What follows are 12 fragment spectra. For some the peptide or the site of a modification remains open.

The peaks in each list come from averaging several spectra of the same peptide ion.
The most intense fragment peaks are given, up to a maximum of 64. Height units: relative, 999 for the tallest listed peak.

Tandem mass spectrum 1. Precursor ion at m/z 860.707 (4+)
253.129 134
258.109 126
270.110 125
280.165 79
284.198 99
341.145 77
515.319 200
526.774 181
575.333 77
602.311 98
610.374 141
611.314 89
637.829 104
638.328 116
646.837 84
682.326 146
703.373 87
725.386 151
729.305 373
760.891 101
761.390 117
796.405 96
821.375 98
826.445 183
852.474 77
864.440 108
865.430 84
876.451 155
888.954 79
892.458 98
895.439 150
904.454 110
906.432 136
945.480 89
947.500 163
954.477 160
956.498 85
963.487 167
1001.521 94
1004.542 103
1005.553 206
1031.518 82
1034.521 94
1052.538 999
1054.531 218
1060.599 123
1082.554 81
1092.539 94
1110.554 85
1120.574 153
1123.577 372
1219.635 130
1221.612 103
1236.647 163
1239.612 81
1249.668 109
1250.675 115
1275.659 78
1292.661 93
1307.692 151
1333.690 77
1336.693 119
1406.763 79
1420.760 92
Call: DGPAQGRPLIDTAIDASEVILALAPETN(deam)GHVAVK
Posterior probability: 0.99
Intensity explained: 57%; Bonds covered: 20 of 33; Source protein: Respiratory nitrate reductase 2 alpha chain (narZ, P19319); Organism: Escherichia coli
Peak identities: 270.110 b3, 341.145 b4, 526.774 y10^2, 602.311 b12-H2O^2, 610.374 y6, 611.314 b12^2, 637.829 b13-H2O^2, 638.328 b13-NH3^2, 646.837 b13^2, 682.326 b7, 703.373 b14^2, 725.386 y7, 760.891 b15^2, 761.390 b15^2 13C, 796.405 b16^2, 826.445 y8, 892.458 b9, 895.439 b18-H2O^2, 904.454 b18^2, 945.480 b19-NH3^2, 1001.521 b20-H2O^2, 1005.553 b10, 1034.521 y10-H2O, 1052.538 y10, 1120.574 b11, 1123.577 y11, 1219.635 y12-NH3, 1221.612 b12, 1236.647 y12, 1275.659 b13-NH3, 1292.661 b13, 1307.692 y13, 1420.760 y14

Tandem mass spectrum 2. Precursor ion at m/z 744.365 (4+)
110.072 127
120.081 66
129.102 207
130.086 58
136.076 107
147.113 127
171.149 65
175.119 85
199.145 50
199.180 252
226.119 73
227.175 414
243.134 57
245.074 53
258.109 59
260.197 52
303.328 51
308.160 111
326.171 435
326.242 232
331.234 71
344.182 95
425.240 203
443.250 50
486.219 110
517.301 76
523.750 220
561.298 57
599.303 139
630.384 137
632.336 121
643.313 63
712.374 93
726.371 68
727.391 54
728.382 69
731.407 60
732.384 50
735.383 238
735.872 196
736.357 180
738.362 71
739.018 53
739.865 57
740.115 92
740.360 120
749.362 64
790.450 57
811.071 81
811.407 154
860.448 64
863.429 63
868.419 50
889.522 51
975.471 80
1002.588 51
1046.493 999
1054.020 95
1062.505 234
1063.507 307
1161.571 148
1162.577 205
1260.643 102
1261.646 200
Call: DENGKPQVPFHTVYMTGLIRDDEGQK
Posterior probability: 0.60
Peak identities: 110.072 imm. H, 120.081 imm. F, 129.102 y1-H2O, 130.086 y1-NH3, 136.076 imm. Y, 147.113 y1, 245.074 b2, 739.865 p-H2O^4, 740.115 p-NH3^4, 740.360 p-NH3^4 13C, 811.071 y21^3, 811.407 y21^3 13C, 863.429 y15^2, 868.419 b8, 1054.020 y18^2

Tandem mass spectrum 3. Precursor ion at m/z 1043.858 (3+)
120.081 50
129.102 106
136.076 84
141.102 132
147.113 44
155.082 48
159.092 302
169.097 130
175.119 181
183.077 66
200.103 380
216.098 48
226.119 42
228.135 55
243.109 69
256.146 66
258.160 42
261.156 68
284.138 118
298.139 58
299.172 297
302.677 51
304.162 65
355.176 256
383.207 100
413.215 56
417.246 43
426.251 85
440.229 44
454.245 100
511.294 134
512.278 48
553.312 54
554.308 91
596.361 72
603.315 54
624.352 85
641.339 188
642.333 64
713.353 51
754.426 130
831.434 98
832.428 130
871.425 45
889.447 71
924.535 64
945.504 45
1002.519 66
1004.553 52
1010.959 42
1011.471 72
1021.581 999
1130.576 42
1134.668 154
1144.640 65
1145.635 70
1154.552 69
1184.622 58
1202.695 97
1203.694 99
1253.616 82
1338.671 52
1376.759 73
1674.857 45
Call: APWVGITQDDAVAQN(deam)ADNQLPGIISHIER
Posterior probability: 0.90
Close rivals: APWVGITQDDAVAQNADN(deam)QLPGIISHIER [0.10]
Intensity explained: 71%; Bonds covered: 16 of 28
Peak identities under the best match: 141.102 a2, 155.082 int(PG), 159.092 imm. W, 169.097 b2, 175.119 y1, 200.103 int(AQ), 243.109 int(NQ), 256.146 int(PW-CO), 284.138 int(PW), 299.172 int(VAQ), 304.162 y2, 355.176 b3, 383.207 int(PWV), 417.246 y3, 426.251 a4, 440.229 int(PWVG), 454.245 b4, 511.294 y9^2, 553.312 int(PWVGI), 554.308 y4, 596.361 a6, 624.352 b6, 641.339 y5, 642.333 y5 13C, 754.426 y6, 924.535 y8, 1004.553 y9-NH3, 1021.581 y9, 1134.668 y10, 1154.552 b11, 1253.616 b12, 1338.671 y25^2, 1376.759 y12

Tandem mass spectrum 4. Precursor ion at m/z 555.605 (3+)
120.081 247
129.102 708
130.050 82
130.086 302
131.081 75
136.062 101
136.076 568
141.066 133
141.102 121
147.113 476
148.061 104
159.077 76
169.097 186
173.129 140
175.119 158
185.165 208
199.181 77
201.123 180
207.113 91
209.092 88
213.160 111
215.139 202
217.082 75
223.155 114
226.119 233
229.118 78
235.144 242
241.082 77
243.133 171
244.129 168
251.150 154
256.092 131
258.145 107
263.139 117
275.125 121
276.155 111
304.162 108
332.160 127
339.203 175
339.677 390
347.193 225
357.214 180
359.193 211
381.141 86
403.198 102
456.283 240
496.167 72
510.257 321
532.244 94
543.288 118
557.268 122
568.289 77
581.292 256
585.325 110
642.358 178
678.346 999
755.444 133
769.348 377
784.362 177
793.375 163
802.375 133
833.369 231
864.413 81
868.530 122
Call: DKLVEEGTDPAYAEK
Posterior probability: 0.99
Intensity explained: 61%; Bonds covered: 11 of 14; Source protein: Ketol-acid reductoisomerase (NADP(+)) (ilvC, P05793); Organism: Escherichia coli
Peak identities: 129.102 y1-H2O, 130.086 y1-NH3, 131.081 int(GT-CO), 136.076 imm. Y, 141.066 int(GT-H2O), 141.102 int(PA-CO), 147.113 y1, 159.077 int(GT), 169.097 int(PA), 185.165 int(LV-CO), 201.123 int(VE-CO), 213.160 int(LV), 217.082 int(TD), 226.119 b2-H2O, 229.118 int(VE), 244.129 b2, 258.145 y2-H2O, 276.155 y2, 332.160 int(PAY), 339.203 b3-H2O, 339.677 y6^2, 347.193 y3, 357.214 b3, 403.198 int(PAYA), 456.283 b4, 510.257 y4, 532.244 int(PAYAE), 581.292 y5, 585.325 b5, 678.346 y6, 793.375 y7

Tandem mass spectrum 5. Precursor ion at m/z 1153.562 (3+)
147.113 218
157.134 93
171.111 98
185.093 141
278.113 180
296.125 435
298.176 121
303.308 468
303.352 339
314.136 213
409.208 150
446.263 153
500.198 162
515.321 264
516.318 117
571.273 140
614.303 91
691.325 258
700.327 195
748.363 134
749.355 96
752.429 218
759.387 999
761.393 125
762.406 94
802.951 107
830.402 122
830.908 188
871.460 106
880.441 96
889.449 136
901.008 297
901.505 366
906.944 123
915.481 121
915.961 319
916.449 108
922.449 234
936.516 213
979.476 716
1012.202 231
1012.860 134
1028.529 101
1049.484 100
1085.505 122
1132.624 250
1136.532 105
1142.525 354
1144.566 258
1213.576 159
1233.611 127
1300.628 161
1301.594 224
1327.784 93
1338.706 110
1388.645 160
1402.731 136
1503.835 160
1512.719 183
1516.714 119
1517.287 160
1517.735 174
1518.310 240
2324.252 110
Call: ANTNDRLNADLNSIFVAIESSAYGYPSEADIK
Posterior probability: 0.90
Intensity explained: 44%; Bonds covered: 14 of 31
Peak identities: 147.113 y1, 296.125 int(PSE-H2O), 314.136 int(PSE), 446.263 y4, 500.198 int(PSEAD), 691.325 b13-H2O^2, 700.327 b13^2, 748.363 b14-NH3^2, 759.387 y7, 830.402 b15^2, 830.908 b15^2 13C, 871.460 b16-NH3^2, 906.944 b17-NH3^2, 915.481 b17^2, 922.449 y8, 979.476 y9, 1085.505 b10, 1142.525 y10, 1213.576 y11, 1300.628 y12, 1512.719 b14, 1516.714 y14, 1517.735 y14 13C

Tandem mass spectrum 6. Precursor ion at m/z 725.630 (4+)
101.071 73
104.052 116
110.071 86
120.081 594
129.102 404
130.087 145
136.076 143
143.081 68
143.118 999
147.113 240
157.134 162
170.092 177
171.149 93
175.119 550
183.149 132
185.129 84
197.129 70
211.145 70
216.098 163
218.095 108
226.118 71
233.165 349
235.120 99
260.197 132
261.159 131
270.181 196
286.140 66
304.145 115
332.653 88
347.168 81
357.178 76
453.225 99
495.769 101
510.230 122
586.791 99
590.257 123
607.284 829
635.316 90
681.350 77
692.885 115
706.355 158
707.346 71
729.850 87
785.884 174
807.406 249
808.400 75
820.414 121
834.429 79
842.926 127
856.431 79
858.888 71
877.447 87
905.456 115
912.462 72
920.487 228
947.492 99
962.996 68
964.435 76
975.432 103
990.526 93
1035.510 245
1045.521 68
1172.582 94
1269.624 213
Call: AVVAAVDALGLLEEIKPHDLTVPYGDR with a potassium ion in place of a proton (+37.956 Da) (unlocalised)
Posterior probability: 0.99
Source protein: Valine--tRNA ligase (valS, P07118); Organism: Escherichia coli
Peak identities: 110.071 imm. H, 136.076 imm. Y, 143.081 int(AA), 143.118 a2, 157.134 int(AL-CO), 175.119 y1, 185.129 int(AL), 197.129 int(VP), 235.120 int(PH), 270.181 b3, 304.145 y5^2, 347.168 y3, 510.230 y4, 586.791 y10^2, 590.257 y5-NH3, 607.284 y5, 635.316 y11^2, 706.355 y6, 807.406 y7, 808.400 y7 13C, 877.447 y24^3, 905.456 b10, 920.487 y8, 990.526 b19^2, 1035.510 y9, 1172.582 y10, 1269.624 y11

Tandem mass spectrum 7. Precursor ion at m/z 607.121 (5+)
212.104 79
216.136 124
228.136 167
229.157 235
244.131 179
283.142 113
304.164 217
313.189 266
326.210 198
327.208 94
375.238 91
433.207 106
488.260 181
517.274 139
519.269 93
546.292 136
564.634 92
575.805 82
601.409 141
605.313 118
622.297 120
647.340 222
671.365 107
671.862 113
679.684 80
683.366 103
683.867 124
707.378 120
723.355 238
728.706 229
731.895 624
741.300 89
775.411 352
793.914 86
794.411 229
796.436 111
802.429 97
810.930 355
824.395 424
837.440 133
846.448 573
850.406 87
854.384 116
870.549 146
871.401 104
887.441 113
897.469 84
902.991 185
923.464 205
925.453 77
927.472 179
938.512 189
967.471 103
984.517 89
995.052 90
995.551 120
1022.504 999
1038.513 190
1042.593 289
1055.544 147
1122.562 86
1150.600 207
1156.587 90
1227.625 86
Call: ATQMFDHVILAIAASPSKKPMFTLEER
Posterior probability: 0.99
Intensity explained: 58%; Bonds covered: 16 of 26; Source protein: Phosphopantetheine adenylyltransferase (coaD, P0A6I6); Organism: Escherichia coli
Peak identities: 216.136 int(SK), 283.142 b3-H2O, 304.164 y2, 313.189 int(PSK), 327.208 int(AIAA), 433.207 y3, 517.274 y13^3, 546.292 y4, 564.634 y15^3, 575.805 y9^2, 605.313 b11-H2O^2, 647.340 y5, 683.366 y11^2, 683.867 y11^2 13C, 731.895 y12^2, 775.411 y13^2, 794.411 y6, 810.930 y14^2, 837.440 y15-H2O^2, 846.448 y15^2, 902.991 y16^2, 925.453 y7, 938.512 y17^2, 995.052 y18^2, 995.551 y18^2 13C, 1022.504 y8, 1042.593 y19-H2O^2, 1150.600 y9, 1156.587 b10, 1227.625 b11

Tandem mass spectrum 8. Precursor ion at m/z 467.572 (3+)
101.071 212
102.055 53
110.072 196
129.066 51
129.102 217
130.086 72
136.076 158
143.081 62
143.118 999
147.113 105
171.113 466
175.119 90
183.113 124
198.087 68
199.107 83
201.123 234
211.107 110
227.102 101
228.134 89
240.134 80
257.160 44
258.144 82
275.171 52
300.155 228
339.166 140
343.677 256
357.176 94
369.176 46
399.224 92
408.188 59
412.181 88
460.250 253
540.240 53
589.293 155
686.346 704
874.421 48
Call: AVEVQSTPEGQQK
Posterior probability: 0.99
Intensity explained: 79%; Bonds covered: 9 of 12; Source protein: Multiple stress resistance protein BhsA (bhsA, P0AB40); Organism: Escherichia coli
Peak identities: 101.071 imm. Q, 102.055 imm. E, 129.102 y1-H2O, 130.086 y1-NH3, 143.118 a2, 147.113 y1, 171.113 b2, 199.107 int(TP), 227.102 int(PE), 228.134 int(VQ), 257.160 y2-H2O, 258.144 y2-NH3, 275.171 y2, 300.155 b3, 339.166 int(EVQ-H2O), 343.677 y6^2, 357.176 int(EVQ), 399.224 b4, 412.181 int(PEGQ), 460.250 y4, 540.240 int(PEGQQ), 589.293 y5, 686.346 y6, 874.421 y8

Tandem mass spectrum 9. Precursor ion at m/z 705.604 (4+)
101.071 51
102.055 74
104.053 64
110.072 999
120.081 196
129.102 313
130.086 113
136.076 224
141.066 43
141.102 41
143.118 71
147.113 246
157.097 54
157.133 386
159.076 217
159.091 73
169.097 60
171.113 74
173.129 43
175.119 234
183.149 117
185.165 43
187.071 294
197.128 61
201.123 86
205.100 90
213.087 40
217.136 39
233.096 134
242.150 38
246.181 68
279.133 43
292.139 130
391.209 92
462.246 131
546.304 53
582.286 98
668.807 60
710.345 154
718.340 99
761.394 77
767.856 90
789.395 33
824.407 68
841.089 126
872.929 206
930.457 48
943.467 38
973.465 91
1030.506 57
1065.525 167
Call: DALPGHVAISNPLDLRDDASSEHYVK
Posterior probability: 0.90
Intensity explained: 65%; Bonds covered: 12 of 25
Peak identities: 102.055 imm. E, 110.072 imm. H, 129.102 y1-H2O, 130.086 y1-NH3, 136.076 imm. Y, 143.118 int(VA-CO), 147.113 y1, 159.076 a2, 171.113 int(VA), 173.129 int(IS-CO), 187.071 b2, 201.123 int(IS), 246.181 y2, 292.139 int(PGH), 391.209 int(PGHV), 462.246 int(PGHVA), 546.304 y4, 582.286 y15^3, 710.345 y12^2, 761.394 b8, 767.856 y13^2, 789.395 y21^3, 824.407 y14^2, 872.929 y15^2, 973.465 y17^2, 1065.525 y19^2

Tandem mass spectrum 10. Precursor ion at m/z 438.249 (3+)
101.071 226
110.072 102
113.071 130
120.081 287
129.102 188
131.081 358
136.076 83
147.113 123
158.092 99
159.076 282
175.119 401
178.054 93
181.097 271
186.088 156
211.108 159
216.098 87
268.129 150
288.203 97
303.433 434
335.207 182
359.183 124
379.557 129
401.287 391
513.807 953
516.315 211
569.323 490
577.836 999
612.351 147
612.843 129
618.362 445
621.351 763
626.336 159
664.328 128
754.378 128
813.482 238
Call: ASQGRPSIDLLR
Posterior probability: 0.99
Intensity explained: 63%; Bonds covered: 8 of 11; Source protein: Penicillin-binding protein activator LpoA (lpoA, P45464); Organism: Escherichia coli
Peak identities: 101.071 imm. Q, 131.081 a2, 158.092 y1-NH3, 159.076 b2, 175.119 y1, 186.088 int(QG), 216.098 int(SQ), 288.203 y2, 401.287 y3, 513.807 y9^2, 516.315 y4, 569.323 y10-NH3^2, 577.836 y10^2, 612.843 y11-NH3^2, 621.351 y11^2, 813.482 y7

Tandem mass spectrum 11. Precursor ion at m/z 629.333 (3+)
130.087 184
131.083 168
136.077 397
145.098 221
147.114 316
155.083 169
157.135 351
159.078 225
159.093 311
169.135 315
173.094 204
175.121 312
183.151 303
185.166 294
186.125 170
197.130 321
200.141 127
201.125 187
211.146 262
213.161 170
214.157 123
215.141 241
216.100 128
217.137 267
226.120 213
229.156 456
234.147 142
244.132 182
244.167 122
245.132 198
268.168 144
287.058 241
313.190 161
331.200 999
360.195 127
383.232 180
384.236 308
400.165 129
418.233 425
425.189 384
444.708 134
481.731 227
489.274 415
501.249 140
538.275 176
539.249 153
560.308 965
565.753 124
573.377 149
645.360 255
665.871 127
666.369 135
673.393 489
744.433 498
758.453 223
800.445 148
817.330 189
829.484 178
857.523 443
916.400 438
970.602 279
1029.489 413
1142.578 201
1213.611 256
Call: ASQMFDHVILAIAASPSK
Posterior probability: 0.99
Intensity explained: 48%; Bonds covered: 13 of 17
Peak identities: 130.087 y1-NH3, 131.083 a2, 147.114 y1, 159.078 b2, 185.166 int(VI-CO), 213.161 int(VI), 216.100 int(SQ), 234.147 y2, 313.190 y3-H2O, 331.200 y3, 400.165 b4-H2O, 418.233 y4, 489.274 y5, 560.308 y6, 673.393 y7, 744.433 y8, 800.445 y15^2, 817.330 b7, 857.523 y9, 916.400 b8, 970.602 y10, 1029.489 b9, 1142.578 b10, 1213.611 b11

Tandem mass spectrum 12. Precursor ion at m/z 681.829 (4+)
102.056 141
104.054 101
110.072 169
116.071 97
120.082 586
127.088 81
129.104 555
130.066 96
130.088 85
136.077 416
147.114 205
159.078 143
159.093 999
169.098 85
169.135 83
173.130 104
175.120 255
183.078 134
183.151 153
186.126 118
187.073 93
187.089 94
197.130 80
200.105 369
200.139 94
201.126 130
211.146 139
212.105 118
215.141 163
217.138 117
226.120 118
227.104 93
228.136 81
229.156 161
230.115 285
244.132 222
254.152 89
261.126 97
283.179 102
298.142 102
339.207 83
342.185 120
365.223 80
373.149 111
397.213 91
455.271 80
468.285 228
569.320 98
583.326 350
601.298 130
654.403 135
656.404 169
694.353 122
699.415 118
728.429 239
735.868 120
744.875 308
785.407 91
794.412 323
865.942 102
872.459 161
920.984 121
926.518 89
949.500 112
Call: DAWFSGYGPGVVTSVWIGFDDHRR
Posterior probability: 0.99
Intensity explained: 45%; Bonds covered: 11 of 23; Source protein: Penicillin-binding protein 1A (mrcA, P02918); Organism: Escherichia coli
Peak identities: 110.072 imm. H, 120.082 imm. F, 136.077 imm. Y, 159.078 a2, 159.093 imm. W, 173.130 int(VT-CO), 175.120 y1, 187.073 b2, 201.126 int(VT), 212.105 int(GPG), 254.152 int(PGV), 373.149 b3, 468.285 y3, 601.298 y9^2, 694.353 y11^2, 735.868 y12-H2O^2, 744.875 y12^2, 785.407 y13-H2O^2, 794.412 y13^2, 872.459 y15^2, 920.984 y16^2, 949.500 y17^2

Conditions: The sample was obtained from Escherichia coli. The fragmentation method was HCD.